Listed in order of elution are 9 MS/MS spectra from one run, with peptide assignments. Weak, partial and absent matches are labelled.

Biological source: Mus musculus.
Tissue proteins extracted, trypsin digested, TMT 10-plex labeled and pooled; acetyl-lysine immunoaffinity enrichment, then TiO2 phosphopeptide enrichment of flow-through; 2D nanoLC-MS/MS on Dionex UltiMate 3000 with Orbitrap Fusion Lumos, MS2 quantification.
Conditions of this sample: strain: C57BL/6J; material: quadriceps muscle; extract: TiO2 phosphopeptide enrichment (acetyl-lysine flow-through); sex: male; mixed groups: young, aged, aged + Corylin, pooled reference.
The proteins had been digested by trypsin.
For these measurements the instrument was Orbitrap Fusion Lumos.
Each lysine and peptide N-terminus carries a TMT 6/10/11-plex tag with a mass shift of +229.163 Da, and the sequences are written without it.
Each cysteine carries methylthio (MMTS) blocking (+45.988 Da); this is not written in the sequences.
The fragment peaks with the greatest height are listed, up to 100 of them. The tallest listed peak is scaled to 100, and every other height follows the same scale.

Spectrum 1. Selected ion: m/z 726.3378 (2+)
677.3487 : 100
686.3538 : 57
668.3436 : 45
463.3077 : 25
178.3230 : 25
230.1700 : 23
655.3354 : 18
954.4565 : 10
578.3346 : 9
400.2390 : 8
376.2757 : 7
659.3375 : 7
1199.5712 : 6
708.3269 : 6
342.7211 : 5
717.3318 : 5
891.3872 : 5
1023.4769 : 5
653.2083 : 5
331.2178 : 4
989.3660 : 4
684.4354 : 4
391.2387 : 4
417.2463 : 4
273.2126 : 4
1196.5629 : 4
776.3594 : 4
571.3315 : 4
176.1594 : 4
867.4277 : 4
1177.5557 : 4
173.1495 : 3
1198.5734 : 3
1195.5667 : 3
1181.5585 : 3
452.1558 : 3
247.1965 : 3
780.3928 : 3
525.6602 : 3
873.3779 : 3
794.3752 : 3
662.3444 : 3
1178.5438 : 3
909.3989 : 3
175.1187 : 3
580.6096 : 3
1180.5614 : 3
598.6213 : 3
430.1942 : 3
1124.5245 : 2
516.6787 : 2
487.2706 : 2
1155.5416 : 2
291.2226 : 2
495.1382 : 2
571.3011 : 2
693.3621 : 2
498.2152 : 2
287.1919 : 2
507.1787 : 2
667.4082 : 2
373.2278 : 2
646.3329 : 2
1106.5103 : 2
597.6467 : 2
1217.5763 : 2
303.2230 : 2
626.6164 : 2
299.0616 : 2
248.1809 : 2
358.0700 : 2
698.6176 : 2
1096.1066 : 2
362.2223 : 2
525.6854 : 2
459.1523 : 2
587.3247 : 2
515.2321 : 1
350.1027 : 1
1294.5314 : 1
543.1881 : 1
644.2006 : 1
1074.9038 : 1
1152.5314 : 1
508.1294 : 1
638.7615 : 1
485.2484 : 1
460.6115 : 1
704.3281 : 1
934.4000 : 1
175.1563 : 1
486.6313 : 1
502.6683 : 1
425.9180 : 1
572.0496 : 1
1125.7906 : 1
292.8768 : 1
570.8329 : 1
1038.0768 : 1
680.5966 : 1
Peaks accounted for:
376.2757 y1
463.3077 y2
578.3346 y3
693.3621 y4
780.3928 y5
867.4277 y6
954.4565 y7
331.2178 b1
498.2152 b2
989.3660 b7
1023.4769 y8-H3PO4
400.2390 b2-H3PO4
487.2706 b3-H3PO4
776.3594 b6-H3PO4
891.3872 b7-H3PO4
303.2230 a1
677.3487 parent-H3PO4(2+)
717.3318 parent-H2O(2+)
230.1700 whole tag
Proposed sequence: TS[Phospho]SSSDDSK
ID confidence: 99%
Protein: Palmitoyltransferase ZDHHC5 (Zdhhc5, Q8VDZ4)
Residues whose order the peaks leave open: none

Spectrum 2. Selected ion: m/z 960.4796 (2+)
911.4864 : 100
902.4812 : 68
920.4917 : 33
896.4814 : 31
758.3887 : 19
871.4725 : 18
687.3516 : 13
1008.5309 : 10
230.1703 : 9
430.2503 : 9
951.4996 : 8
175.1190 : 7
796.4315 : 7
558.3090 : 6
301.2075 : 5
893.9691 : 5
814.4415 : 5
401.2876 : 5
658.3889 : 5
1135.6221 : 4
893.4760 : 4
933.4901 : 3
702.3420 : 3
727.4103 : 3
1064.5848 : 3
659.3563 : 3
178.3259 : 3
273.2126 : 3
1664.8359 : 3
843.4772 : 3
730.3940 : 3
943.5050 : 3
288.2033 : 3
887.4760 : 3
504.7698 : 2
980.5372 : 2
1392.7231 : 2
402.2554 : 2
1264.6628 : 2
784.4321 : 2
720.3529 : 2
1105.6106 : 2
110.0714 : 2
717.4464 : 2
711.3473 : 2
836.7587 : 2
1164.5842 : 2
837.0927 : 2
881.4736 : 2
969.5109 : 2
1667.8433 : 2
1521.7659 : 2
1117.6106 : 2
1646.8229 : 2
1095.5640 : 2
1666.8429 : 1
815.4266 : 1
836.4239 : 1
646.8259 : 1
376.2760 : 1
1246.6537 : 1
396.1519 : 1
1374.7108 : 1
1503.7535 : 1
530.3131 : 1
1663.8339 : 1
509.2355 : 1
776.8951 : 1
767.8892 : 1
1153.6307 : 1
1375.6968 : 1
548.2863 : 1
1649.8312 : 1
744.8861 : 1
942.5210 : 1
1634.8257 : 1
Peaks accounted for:
175.1190 y1
288.2033 y2
401.2876 y3
658.3889 y5
301.2075 b1
430.2503 b2
558.3090 b3
687.3516 b4
758.3887 b5
871.4725 b6
1008.5309 b7
504.7698 b7(2+)
1095.5640 b8
548.2863 b8(2+)
727.4103 y6-H3PO4
814.4415 y7-H3PO4
951.4996 y8-H3PO4
1064.5848 y9-H3PO4
1135.6221 y10-H3PO4
1264.6628 y11-H3PO4
1392.7231 y12-H3PO4
1521.7659 y13-H3PO4
1164.5842 b9-H3PO4
646.8259 b10-H3PO4(2+)
711.3473 b11-H3PO4(2+)
767.8892 b12-H3PO4(2+)
273.2126 a1
402.2554 a2
530.3131 a3
659.3563 a4
730.3940 a5
843.4772 a6
980.5372 a7
911.4864 parent-H3PO4(2+)
110.0714 immonium H
230.1703 whole tag
Proposed sequence: AEQEAIHSS[Phospho]QEIIR
ID confidence: 99%
Protein: Xin actin-binding repeat-containing protein 2 (Xirp2, Q4U4S6)
Residues whose order the peaks leave open: Q10-E11

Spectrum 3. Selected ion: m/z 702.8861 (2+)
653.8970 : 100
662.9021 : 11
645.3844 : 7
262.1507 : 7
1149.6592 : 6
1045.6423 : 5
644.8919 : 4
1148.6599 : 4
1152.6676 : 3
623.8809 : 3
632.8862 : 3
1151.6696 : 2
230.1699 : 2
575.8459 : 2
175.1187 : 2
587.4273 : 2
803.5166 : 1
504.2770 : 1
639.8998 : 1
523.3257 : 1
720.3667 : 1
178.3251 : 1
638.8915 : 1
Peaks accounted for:
175.1187 y1
262.1507 y2
504.2770 y4
587.4273 b1
720.3667 y6-H3PO4
803.5166 b3-H3PO4
1045.6423 b5-H3PO4
523.3257 b5-H3PO4(2+)
653.8970 parent-H3PO4(2+)
230.1699 whole tag
Proposed sequence: KFS[Phospho]LESR
ID confidence: 99%
Protein: Obscurin (Obscn, A2AAJ9)
Residues whose order the peaks leave open: F2-S3, L4-E5

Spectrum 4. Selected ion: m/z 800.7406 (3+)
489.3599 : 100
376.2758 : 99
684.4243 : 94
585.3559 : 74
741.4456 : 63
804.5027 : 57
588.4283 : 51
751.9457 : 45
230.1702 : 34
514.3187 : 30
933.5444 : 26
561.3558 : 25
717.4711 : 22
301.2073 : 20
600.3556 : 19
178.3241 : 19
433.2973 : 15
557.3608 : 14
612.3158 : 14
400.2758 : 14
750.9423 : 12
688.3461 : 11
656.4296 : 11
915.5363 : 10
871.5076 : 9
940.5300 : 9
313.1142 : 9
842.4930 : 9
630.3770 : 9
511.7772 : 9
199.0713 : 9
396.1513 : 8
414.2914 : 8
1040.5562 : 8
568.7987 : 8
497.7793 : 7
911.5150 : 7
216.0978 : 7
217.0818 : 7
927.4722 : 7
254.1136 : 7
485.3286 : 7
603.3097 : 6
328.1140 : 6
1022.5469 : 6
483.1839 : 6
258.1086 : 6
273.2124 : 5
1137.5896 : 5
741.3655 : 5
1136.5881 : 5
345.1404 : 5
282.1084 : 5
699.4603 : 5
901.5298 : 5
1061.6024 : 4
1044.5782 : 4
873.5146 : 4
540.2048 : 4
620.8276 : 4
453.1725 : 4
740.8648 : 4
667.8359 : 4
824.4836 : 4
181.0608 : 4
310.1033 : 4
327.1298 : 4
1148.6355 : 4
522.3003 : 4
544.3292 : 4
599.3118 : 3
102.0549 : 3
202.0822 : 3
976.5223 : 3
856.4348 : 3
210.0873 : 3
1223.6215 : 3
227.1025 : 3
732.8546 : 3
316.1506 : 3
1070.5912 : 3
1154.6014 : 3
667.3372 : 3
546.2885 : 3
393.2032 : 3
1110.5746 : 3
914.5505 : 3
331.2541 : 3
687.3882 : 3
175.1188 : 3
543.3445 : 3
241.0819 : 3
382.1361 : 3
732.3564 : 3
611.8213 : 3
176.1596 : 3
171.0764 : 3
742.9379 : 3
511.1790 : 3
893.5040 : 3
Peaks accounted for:
376.2758 y1
489.3599 y2
588.4283 y3
717.4711 y4
804.5027 y5
933.5444 y6
1061.6024 y7
1148.6355 y8
301.2073 b1
400.2758 b2
514.3187 b3
585.3559 b4
684.4243 b5
741.4456 b6
842.4930 b7
699.4603 y4-H2O
915.5363 y6-H2O
1044.5782 y7-NH3
522.3003 y7-H2O(2+)
824.4836 b7-H2O
911.5150 b8-H3PO4
1040.5562 b9-H3PO4
1154.6014 b10-H3PO4
273.2124 a1
557.3608 a4
656.4296 a5
199.0713 internal ES-H2O
202.0822 internal NS
216.0978 internal SQ
217.0818 internal ES
258.1086 internal QE
316.1506 internal SEV
327.1298 internal SQE-H2O
345.1404 internal SQE
102.0549 immonium E
230.1702 whole tag
Proposed sequence: AVNAVGTS[Phospho]ENSQESEVIK
ID confidence: 95%
Protein: Myomesin 2 (Myom2, Q14BI5)
Residues whose order the peaks leave open: S8-N10

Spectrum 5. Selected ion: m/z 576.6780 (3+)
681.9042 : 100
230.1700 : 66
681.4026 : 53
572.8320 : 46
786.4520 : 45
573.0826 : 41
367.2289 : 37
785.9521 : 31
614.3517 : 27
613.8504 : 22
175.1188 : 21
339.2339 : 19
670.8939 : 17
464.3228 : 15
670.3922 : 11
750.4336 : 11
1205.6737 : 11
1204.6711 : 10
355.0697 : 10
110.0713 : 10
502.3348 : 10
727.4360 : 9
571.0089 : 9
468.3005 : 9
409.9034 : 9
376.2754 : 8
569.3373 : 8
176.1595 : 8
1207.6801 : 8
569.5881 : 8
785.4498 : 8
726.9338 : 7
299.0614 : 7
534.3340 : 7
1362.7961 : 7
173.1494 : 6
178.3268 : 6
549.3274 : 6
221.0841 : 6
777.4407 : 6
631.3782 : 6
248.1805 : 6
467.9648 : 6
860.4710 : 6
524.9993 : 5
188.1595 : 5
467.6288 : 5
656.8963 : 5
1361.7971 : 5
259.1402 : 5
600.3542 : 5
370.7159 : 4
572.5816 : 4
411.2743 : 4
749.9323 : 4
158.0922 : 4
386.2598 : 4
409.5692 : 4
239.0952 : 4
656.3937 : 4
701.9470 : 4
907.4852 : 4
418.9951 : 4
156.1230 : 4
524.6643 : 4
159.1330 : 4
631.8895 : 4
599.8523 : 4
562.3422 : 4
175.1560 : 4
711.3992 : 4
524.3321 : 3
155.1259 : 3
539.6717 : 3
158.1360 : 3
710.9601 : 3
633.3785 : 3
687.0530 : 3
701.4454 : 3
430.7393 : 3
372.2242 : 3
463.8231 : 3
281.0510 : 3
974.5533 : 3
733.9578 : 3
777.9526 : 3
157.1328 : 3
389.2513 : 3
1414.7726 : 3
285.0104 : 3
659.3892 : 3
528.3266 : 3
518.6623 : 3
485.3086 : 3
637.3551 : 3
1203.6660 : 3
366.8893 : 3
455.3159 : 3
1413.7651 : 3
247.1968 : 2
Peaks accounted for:
175.1188 y1
389.2513 y3
502.3348 y4
631.3782 y5
907.4852 y7
1361.7971 y9
681.4026 y9(2+)
367.2289 b1
411.2743 b3(2+)
549.3274 b5(2+)
613.8504 b6(2+)
670.3922 b7(2+)
726.9338 b8(2+)
158.0922 y1-NH3
259.1402 y2-NH3
372.2242 y3-NH3
485.3086 y4-NH3
614.3517 y5-NH3
339.2339 a1
860.4710 internal PKFEE
110.0713 immonium H
230.1700 whole tag
670.8939 b7(2+) M+1
727.4360 b8(2+) M+1
1362.7961 y9 M+1
Proposed sequence: HPKFEEILTR
ID confidence: 99%
Protein: Creatine kinase M-type (Ckm, P07310)
Residues whose order the peaks leave open: P2-K3, F4-E5

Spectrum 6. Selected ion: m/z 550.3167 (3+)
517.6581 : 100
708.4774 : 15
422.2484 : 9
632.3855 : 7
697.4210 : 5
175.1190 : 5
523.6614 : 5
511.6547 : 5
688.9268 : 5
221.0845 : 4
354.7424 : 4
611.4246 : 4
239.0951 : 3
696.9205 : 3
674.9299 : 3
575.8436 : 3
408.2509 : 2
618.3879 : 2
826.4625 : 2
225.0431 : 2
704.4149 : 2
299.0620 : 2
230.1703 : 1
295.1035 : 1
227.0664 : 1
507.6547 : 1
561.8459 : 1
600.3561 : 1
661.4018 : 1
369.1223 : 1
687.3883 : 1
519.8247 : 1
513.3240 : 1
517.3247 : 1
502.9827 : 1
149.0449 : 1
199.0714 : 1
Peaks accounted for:
175.1190 y1
611.4246 y5
708.4774 y6
354.7424 y6(2+)
519.8247 y9(2+)
513.3240 b3-H3PO4
600.3561 b4-H3PO4
687.3883 b5-H3PO4
422.2484 b6-H3PO4(2+)
575.8436 b9-H3PO4(2+)
632.3855 b10-H3PO4(2+)
688.9268 b11-H3PO4(2+)
517.6581 parent-H3PO4(3+)
230.1703 whole tag
Proposed sequence: T[Phospho]LSSSRPPLLLR
ID confidence: 55%
Close rivals: TLS[Phospho]SSRPPLLLR (confidence 40%)
The peaks do not settle the modification site.
Protein: Eukaryotic elongation factor 2 kinase (Eef2k, O08796)

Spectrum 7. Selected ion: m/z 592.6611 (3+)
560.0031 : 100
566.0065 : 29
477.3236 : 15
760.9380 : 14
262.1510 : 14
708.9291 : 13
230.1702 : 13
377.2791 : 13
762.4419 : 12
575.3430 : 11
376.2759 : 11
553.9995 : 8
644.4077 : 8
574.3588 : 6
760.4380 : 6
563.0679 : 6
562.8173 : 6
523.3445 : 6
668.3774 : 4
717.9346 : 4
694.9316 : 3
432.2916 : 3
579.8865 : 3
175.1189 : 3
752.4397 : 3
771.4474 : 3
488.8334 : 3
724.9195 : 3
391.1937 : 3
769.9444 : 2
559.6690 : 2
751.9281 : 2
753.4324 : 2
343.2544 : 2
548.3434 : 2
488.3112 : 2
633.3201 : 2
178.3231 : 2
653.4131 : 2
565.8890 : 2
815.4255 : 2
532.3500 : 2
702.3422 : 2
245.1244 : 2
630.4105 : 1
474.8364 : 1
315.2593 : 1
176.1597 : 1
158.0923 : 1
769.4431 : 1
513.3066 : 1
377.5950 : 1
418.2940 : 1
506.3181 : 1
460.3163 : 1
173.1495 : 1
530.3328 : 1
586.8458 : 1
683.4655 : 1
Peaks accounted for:
175.1189 y1
262.1510 y2
391.1937 y3
633.3201 y5
343.2544 b1
506.3181 b2
432.2916 b3(2+)
488.8334 b4(2+)
158.0923 y1-NH3
245.1244 y2-NH3
702.3422 y6-H3PO4
815.4255 y7-H3PO4
586.8458 y8-H3PO4(2+)
668.3774 y9-H3PO4(2+)
488.3112 b2-H2O
523.3445 b5-H3PO4(2+)
579.8865 b6-H3PO4(2+)
644.4077 b7-H3PO4(2+)
708.9291 b8-H3PO4(2+)
752.4397 b9-H3PO4(2+)
315.2593 a1
560.0031 parent-H3PO4(3+)
230.1702 whole tag
Proposed sequence: LYKLS[Phospho]LEESR
ID confidence: 99%
Protein: Nebulin (Neb, A0A571BF58)
Residues whose order the peaks leave open: L6-E7

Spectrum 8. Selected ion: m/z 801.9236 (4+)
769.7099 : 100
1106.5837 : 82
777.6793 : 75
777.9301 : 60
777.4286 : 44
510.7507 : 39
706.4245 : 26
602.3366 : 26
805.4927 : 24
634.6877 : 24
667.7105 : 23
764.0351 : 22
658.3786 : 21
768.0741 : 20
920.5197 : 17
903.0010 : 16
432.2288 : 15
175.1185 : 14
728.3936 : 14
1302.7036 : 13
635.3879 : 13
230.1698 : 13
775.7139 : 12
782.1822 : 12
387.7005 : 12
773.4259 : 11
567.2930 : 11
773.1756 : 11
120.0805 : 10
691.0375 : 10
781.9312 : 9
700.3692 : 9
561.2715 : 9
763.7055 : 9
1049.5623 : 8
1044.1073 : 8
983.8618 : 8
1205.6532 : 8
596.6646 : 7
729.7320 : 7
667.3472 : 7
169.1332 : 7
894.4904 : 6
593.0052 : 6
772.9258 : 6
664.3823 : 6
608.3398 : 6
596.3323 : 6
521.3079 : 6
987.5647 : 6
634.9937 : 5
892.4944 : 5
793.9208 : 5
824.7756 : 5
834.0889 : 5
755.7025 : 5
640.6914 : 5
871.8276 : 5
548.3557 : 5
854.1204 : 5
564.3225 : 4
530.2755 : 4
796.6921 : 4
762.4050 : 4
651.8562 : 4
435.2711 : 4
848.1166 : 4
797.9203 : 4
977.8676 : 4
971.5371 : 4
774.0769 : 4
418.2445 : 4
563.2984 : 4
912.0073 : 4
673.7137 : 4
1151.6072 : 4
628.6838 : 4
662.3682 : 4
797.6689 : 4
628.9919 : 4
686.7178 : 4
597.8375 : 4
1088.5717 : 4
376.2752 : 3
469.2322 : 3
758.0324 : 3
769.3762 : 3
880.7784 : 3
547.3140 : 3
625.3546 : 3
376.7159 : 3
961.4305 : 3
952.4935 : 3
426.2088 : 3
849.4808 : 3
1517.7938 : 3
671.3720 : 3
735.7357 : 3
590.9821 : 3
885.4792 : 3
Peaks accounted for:
175.1185 y1
435.2711 y3
548.3557 y4
635.3879 y5
706.4245 y6
805.4927 y7
920.5197 y8
1049.5623 y9
1106.5837 y10
1205.6532 y11
1302.7036 y12
651.8562 y12(2+)
1517.7938 y14
987.5647 y16(2+)
1044.1073 y17(2+)
432.2288 b2
561.2715 b3
387.7005 b5(2+)
469.2322 b6(2+)
530.2755 b9(3+)
563.2984 b10(3+)
634.9937 b12(3+)
667.3472 b13(3+)
700.3692 b14(3+)
418.2445 y3-NH3
1088.5717 y10-H2O
510.7507 b7-H3PO4(2+)
567.2930 b8-H3PO4(2+)
903.0010 b12-H3PO4(2+)
1151.6072 b17-H3PO4(2+)
777.4286 parent-H3PO4(4+)
797.6689 parent-NH3(4+)
120.0805 immonium F
230.1698 whole tag
777.6793 parent-H3PO4(4+) M+1
777.9301 parent-H3PO4(4+) M+2
797.9203 parent-NH3(4+) M+1
Proposed sequence: SDEGRYT[Phospho]IKVTNPVGEDVASIFLR
ID confidence: 99%
Protein: Myosin-binding protein C, fast-type (Mybpc2, Q5XKE0)
Residues whose order the peaks leave open: S1-D2, G4-R5, T11-N12, F22-L23

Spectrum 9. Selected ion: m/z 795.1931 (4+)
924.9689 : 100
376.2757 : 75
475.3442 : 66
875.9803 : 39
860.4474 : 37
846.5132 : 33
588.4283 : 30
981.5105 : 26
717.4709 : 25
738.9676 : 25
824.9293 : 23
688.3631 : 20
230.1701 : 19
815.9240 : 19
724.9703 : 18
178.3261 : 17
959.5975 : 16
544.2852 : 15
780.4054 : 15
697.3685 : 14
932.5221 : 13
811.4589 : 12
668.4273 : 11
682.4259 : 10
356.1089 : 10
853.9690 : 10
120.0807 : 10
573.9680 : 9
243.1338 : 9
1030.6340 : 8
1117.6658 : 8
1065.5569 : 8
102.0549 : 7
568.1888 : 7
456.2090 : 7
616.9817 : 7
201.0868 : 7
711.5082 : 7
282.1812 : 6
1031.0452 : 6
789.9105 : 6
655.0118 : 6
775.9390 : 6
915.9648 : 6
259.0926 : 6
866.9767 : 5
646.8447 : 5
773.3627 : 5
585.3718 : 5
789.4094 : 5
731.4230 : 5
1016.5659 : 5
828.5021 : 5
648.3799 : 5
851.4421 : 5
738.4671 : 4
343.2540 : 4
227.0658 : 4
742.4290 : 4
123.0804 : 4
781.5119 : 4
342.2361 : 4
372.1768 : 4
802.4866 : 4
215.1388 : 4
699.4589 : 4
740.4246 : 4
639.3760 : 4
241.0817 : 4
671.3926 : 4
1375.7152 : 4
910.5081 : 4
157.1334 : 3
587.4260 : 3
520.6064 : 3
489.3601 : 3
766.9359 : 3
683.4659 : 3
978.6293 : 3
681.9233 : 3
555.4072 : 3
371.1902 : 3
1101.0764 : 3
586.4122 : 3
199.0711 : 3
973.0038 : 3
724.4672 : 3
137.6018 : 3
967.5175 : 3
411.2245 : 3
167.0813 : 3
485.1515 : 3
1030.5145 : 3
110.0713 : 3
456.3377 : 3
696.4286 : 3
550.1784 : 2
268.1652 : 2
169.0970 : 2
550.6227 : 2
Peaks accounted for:
376.2757 y1
475.3442 y2
588.4283 y3
717.4709 y4
846.5132 y5
959.5975 y6
1030.6340 y7
1117.6658 y8
343.2540 b1
456.3377 b2
555.4072 b3
711.5082 b4
646.8447 b9(2+)
697.3685 b10(2+)
789.4094 b12(2+)
824.9293 b13(2+)
860.4474 b14(2+)
924.9689 b15(2+)
981.5105 b16(2+)
1031.0452 b17(2+)
699.4589 y4-H2O
828.5021 y5-H2O
978.6293 b7-H3PO4
1375.7152 b10-H2O
648.3799 b10-H3PO4(2+)
688.3631 b10-H2O(2+)
740.4246 b12-H3PO4(2+)
780.4054 b12-H2O(2+)
775.9390 b13-H3PO4(2+)
815.9240 b13-H2O(2+)
811.4589 b14-H3PO4(2+)
851.4421 b14-H2O(2+)
875.9803 b15-H3PO4(2+)
915.9648 b15-H2O(2+)
932.5221 b16-H3PO4(2+)
973.0038 b16-NH3(2+)
1065.5569 b18-H2O(2+)
1101.0764 b19-H2O(2+)
201.0868 internal AE
215.1388 internal EL-CO
241.0817 internal EE-H2O
243.1338 internal EL
259.0926 internal EE
372.1768 internal IEE
456.2090 internal PSAAE
102.0549 immonium E
230.1701 whole tag
789.9105 b12(2+) M+1
Proposed sequence: LLVRPTS[Phospho]SETPSAAELVSAIEELVK
ID confidence: 35%
Close rivals: LLVRPTSS[Phospho]ETPSAAELVSAIEELVK (confidence 35%); LLVRPT[Phospho]SSETPSAAELVSAIEELVK (confidence 15%); LLVRPTSSET[Phospho]PSAAELVSAIEELVK (confidence 5%)
The peaks do not settle the modification site.
Protein: Triple functional domain protein (Trio, Q0KL02)